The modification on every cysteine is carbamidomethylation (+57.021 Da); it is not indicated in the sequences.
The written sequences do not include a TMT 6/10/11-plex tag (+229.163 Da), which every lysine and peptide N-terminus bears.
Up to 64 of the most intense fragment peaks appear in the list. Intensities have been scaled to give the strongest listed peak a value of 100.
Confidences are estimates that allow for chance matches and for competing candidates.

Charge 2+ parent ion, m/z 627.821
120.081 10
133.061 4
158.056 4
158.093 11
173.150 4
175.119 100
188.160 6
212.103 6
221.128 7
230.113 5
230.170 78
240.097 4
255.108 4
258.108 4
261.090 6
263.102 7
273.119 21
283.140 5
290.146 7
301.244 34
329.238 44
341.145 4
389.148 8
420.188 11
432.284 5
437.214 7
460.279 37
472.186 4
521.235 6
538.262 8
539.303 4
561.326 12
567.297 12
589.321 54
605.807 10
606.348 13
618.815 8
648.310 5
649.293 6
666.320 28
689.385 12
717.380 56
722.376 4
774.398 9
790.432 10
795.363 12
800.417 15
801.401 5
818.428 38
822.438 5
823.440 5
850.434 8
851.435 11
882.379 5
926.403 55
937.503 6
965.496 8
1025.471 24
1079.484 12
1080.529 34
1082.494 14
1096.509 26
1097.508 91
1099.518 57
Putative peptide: VMEQTFDR, probability 0.99
Formula: C51[13C]4H88N13[15N]O17S
Theoretical neutral mass: 1253.6277 Da
Intensity explained: 69%
Bonds covered: 7 of 7
Protein: Arginase-2, mitochondrial (Arg2, O08691)
Precursor neutral mass: 1253.627 Da
Residues the ladder does not order: none
Peak assignments:
120.081 10 imm. F
133.061 4 unknown
158.056 4 unknown
158.093 11 y1-NH3
173.150 4 unknown
175.119 100 y1
188.160 6 unknown
212.103 6 internal-QT-H2O
221.128 7 unknown
230.113 5 internal-QT
230.170 78 intact tag
240.097 4 internal-EQ-H2O
255.108 4 unknown
258.108 4 internal-EQ
261.090 6 internal-ME
263.102 7 internal-FD
273.119 21 y2-NH3
283.140 5 unknown
290.146 7 y2
301.244 34 a1
329.238 44 b1
341.145 4 unknown
389.148 8 internal-MEQ
420.188 11 y3-NH3
432.284 5 a2
437.214 7 y3
460.279 37 b2
472.186 4 unknown
521.235 6 y4-NH3
538.262 8 y4
539.303 4 unknown
561.326 12 a3
567.297 12 unknown
589.321 54 b3
605.807 10 unknown
606.348 13 unknown
618.815 8 prec-H2O^2
648.310 5 y5-H2O
649.293 6 y5-NH3
666.320 28 y5
689.385 12 a4
717.380 56 b4
722.376 4 unknown
774.398 9 unknown
790.432 10 a5
795.363 12 y6
800.417 15 b5-H2O
801.401 5 b5-NH3
818.428 38 b5
822.438 5 unknown
823.440 5 unknown
850.434 8 unknown
851.435 11 unknown
882.379 5 unknown
926.403 55 y7
937.503 6 a6
965.496 8 b6
1025.471 24 unknown
1079.484 12 unknown
1080.529 34 b7
1082.494 14 unknown
1096.509 26 unknown
1097.508 91 unknown
1099.518 57 unknown

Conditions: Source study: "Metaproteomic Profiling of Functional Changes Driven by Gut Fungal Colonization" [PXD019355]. The biological source of the sample is Mus musculus. Sample details: material: jejunal tissue. Enzymatic digestion was performed using trypsin. Fragmentation was carried out by HCD, with Orbitrap Fusion Lumos as the instrument.